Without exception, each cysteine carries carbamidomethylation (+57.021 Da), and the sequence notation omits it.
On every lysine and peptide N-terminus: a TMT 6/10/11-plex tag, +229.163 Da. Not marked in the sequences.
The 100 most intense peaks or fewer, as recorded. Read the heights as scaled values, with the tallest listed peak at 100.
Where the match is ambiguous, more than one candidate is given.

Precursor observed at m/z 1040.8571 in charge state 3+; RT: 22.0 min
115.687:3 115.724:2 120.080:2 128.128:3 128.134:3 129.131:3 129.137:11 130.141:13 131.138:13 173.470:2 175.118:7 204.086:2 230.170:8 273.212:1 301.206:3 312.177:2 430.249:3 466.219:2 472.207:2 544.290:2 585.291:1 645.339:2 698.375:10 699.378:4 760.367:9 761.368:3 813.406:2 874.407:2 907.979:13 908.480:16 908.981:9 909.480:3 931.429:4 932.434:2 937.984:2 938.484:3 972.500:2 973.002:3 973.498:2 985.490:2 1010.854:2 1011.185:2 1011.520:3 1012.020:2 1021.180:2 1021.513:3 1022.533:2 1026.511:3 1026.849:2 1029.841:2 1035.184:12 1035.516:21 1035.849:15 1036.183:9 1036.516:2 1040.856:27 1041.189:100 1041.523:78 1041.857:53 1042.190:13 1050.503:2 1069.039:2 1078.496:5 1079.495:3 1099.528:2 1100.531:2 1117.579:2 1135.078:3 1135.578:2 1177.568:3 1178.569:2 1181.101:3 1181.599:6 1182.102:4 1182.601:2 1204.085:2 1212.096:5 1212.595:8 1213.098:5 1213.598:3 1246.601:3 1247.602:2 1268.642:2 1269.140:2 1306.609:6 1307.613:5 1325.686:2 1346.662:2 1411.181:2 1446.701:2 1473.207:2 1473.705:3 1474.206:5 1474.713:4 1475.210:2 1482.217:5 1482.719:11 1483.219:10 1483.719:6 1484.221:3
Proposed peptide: AENTDNGFVEPNKFNTADIICHR - firm, 99%
Elemental formula: C129[13C]8H212N36[15N]2O43S; Share of listed intensity explained: 48%; Backbone bonds with an ion: 19 of 22; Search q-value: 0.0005; Source protein: lytic cellulose monooxygenase (C4-dehydrogenating) (CTHT_0025030, G0S5P8); Protein's organism: Chaetomium thermophilum; Precursor neutral mass: 3119.549 Da
Peak labels: y_1+ at 175.118, y_2+ at 312.177, y_3+ at 472.207, y_4+ at 585.291, y_5+ at 698.375, y_6+ at 813.406, y_8+ at 985.490, y_9+ at 1099.528, y_10+ at 1246.601, y_13++ at 907.979, y_14++ at 972.500, y_18++ at 1181.101, b_1+ at 301.206, b_2+ at 430.249, b_3+ at 544.290, b_4+ at 645.339, b_5+ at 760.367, b_6+ at 874.407, b_7+ at 931.429, b_8+ at 1078.496, b_9+ at 1177.568, b_10+ at 1306.609, b_13++ at 937.984, b_18++ at 1212.096, b_19++ at 1268.642, a_1+ at 273.212, a_8+ at 1050.503, precursor-NH3+++ at 1035.184, precursor+++ at 1040.856, imm F at 120.080, intact tag at 230.170, reporter at 128.128, reporter at 128.134, reporter at 129.131, reporter at 129.137, reporter at 130.141, reporter at 131.138, y_5+ M+1 at 699.378, b_5+ M+1 at 761.368, y_13++ M+1 at 908.480, y_13++ M+2 at 908.981, y_13++ M+3 at 909.480, b_7+ M+1 at 932.434, b_13++ M+1 at 938.484, y_14++ M+1 at 973.002, y_14++ M+2 at 973.498, precursor-NH3+++ M+1 at 1035.516, precursor-NH3+++ M+2 at 1035.849, precursor-NH3+++ M+3 at 1036.183, b_8+ M+1 at 1079.495, y_9+ M+1 at 1100.531, b_9+ M+1 at 1178.569, y_18++ M+1 at 1181.599, y_18++ M+2 at 1182.102, y_18++ M+3 at 1182.601, b_18++ M+1 at 1212.595, b_18++ M+2 at 1213.098, b_18++ M+3 at 1213.598, y_10+ M+1 at 1247.602, b_19++ M+1 at 1269.140, b_10+ M+1 at 1307.613

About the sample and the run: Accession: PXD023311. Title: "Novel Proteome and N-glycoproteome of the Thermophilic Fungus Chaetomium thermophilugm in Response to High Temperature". Sample organism: Thermochaetoides thermophila. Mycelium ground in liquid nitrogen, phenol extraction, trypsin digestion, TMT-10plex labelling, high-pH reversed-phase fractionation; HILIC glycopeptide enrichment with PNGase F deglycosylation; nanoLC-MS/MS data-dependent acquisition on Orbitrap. Conditions of this sample: strain: CGMCC 3.17990; material: mycelium; medium: CCM medium; time: 3 days growth; temperature: 30, 50 and 55 °C mixed in one TMT set; fraction: 16. Cleaved with trypsin. Acquired on Q Exactive Plus with HCD.